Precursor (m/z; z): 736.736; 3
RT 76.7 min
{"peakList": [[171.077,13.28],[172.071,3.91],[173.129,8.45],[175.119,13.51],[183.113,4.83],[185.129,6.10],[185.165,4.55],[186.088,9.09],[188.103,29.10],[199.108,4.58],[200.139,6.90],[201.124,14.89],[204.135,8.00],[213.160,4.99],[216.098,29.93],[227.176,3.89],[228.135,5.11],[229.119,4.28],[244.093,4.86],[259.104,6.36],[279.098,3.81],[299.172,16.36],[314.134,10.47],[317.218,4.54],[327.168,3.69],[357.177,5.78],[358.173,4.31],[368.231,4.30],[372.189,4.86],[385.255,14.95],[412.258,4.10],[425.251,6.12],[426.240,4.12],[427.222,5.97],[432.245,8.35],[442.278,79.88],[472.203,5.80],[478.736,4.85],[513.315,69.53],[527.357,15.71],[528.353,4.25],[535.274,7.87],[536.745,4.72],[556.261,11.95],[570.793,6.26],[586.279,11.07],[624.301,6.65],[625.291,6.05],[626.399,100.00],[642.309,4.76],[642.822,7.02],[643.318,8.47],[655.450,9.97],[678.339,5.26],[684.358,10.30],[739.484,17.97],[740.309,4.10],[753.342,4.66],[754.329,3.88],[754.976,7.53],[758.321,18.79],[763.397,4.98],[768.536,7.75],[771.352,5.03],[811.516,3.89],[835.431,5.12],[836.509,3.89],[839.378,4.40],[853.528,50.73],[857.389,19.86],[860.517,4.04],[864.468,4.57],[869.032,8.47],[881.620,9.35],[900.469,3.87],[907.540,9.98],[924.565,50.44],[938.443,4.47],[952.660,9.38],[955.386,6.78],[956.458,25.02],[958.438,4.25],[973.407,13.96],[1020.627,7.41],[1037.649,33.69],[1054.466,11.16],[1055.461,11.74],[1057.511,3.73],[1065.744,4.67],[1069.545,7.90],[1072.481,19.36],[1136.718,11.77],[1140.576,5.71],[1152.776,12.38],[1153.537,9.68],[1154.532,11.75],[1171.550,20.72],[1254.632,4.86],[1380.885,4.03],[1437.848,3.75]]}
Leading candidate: NTPTDLESDVVIANILAGPLR
P(correct): 0.99
Next best: none
Mods: none
Molecular formula: C96H162N26O33
Calculated monoisotopic mass: 2207.1798 Da
Intensity explained: 66%
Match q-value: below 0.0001
Stretches of unproven order: N1-T2, P3-L6, S8-D9, P19-L20
Annotated peaks:
* 175.119 = y1+
* 185.129 = int(IA)
* 185.165 = int(VI-CO)
* 186.088 = int(AN)
* 188.103 = a2+
* 199.108 = int(TP)
* 200.139 = int(NI-CO)
* 201.124 = int(DL-CO)
* 213.160 = int(VI)
* 216.098 = b2+
* 227.176 = int(IL)
* 228.135 = int(NI)
* 229.119 = int(DL)
* 299.172 = int(IAN)
* 314.134 = int(PTD)
* 368.231 = y3-NH3+
* 385.255 = y3+
* 412.258 = int(IANI)
* 425.251 = y4-NH3+
* 427.222 = int(PTDL)
* 442.278 = y4+
* 513.315 = y5+
* 556.261 = int(PTDLE)
* 624.301 = b6-H2O+
* 626.399 = y6+
* 642.309 = b6+
* 739.484 = y7+
* 753.342 = b7-H2O+
* 754.329 = b7-NH3+
* 771.352 = b7+
* 853.528 = y8+
* 907.540 = y9-NH3+
* 924.565 = y9+
* 973.407 = b9+
* 1020.627 = y10-NH3+
* 1037.649 = y10+
* 1054.466 = b10-H2O+
* 1055.461 = b10-NH3+
* 1072.481 = b10+
* 1136.718 = y11+
* 1153.537 = b11-H2O+
* 1154.532 = b11-NH3+
* 1171.550 = b11+
* 1437.848 = y14+

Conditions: The sample comes from Photorhabdus laumondii. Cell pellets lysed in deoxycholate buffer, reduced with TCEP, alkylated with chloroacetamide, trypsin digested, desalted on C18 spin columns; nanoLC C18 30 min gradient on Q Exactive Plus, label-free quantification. Digestion was done with trypsin.